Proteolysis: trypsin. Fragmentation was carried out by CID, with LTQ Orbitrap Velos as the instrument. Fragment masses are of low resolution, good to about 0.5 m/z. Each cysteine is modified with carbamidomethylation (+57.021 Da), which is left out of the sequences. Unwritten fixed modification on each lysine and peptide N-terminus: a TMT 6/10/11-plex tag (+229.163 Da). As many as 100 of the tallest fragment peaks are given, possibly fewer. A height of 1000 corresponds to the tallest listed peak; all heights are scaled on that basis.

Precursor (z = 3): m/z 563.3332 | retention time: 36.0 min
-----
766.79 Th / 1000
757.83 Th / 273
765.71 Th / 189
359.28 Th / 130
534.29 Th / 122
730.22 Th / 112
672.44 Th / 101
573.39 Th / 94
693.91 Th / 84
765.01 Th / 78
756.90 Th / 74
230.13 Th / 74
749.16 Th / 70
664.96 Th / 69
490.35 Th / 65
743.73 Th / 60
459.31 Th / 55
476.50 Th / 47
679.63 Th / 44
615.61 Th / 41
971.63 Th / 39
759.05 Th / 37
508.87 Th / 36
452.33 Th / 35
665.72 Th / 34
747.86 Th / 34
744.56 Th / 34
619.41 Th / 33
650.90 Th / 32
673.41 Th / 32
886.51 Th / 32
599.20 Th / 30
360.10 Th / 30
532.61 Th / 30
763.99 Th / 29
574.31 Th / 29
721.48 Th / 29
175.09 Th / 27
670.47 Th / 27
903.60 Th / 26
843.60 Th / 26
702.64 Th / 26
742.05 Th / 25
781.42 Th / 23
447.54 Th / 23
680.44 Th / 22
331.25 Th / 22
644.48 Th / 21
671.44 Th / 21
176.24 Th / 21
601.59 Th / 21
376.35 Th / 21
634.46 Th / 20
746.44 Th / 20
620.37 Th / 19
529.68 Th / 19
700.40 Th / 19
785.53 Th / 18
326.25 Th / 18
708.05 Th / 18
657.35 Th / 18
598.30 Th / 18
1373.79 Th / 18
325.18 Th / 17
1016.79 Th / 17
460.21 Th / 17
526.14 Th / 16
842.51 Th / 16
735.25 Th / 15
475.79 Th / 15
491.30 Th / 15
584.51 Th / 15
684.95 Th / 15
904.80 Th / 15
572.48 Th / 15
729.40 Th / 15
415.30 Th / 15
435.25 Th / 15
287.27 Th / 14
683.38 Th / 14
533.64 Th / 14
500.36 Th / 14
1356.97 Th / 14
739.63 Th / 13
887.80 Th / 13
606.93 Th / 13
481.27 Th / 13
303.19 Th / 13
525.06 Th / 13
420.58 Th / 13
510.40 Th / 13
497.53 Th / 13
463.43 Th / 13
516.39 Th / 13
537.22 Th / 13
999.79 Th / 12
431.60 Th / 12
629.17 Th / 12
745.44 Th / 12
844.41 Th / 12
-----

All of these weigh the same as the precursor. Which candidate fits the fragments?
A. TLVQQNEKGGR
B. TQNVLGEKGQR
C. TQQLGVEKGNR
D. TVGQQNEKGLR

B
Tally of matched b and y ions: 9 for A, 20 for B, 8 for C and 11 for D.

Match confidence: confident, 99%
Labelled peaks: y1 (175.09), y4++ (359.28), y6 (903.60), y6++ (452.33), y7++ (508.87), y9++ (615.61), y10++ (679.63), b1 (331.25), b2 (459.31), b3 (573.39), b4 (672.44), b7 (971.63), b8++ (664.96), b9++ (693.91), b10++ (757.83), b2 isotope (460.21), b3 isotope (574.31), b4 isotope (673.41), y6 isotope (904.80)